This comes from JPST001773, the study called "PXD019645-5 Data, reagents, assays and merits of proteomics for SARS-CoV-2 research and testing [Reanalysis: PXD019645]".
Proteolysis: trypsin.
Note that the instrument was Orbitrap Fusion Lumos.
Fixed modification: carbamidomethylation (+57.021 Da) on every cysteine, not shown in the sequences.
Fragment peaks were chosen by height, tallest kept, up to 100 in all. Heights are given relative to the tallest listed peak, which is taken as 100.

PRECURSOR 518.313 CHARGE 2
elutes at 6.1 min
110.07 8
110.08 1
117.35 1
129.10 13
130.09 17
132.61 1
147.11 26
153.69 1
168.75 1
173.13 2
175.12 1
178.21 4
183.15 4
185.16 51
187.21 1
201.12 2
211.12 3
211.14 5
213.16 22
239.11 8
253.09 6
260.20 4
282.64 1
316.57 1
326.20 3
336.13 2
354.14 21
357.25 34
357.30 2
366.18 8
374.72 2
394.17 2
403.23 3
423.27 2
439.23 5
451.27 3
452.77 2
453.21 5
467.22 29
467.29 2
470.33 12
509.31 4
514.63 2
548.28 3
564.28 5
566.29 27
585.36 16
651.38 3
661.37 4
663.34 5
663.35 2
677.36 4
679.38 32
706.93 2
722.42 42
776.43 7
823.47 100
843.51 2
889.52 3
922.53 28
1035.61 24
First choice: IVTHDIPIK
Match confidence: very strong
Cleavages seen: 8 of 8
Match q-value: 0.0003
Order not fixed by the main ion series: none
Labelled peaks: 147.11 y1+, 260.20 y2+, 357.25 y3+, 470.33 y4+, 585.36 y5+, 722.42 y6+, 823.47 y7+, 922.53 y8+, 213.16 b2+, 451.27 b4+, 566.29 b5+, 679.38 b6+, 776.43 b7+, 129.10 y1-H2O+, 130.09 y1-NH3+, 403.23 y7-H2O++, 452.77 y8-H2O++, 548.28 b5-H2O+, 661.37 b6-H2O+, 185.16 a2+, 423.27 a4+, 651.38 a6+, 509.31 precursor-H2O++, 1035.61 precursor+, 173.13 int. VT-CO, 183.15 int. IP-CO, 201.12 int. VT, 211.12 int. TH-CO, 211.14 int. IP, 239.11 int. TH, 253.09 int. HD, 336.13 int. THD-H2O, 354.14 int. THD, 366.18 int. HDI, 453.21 int. VTHD, 467.22 int. THDI, 110.07 imm H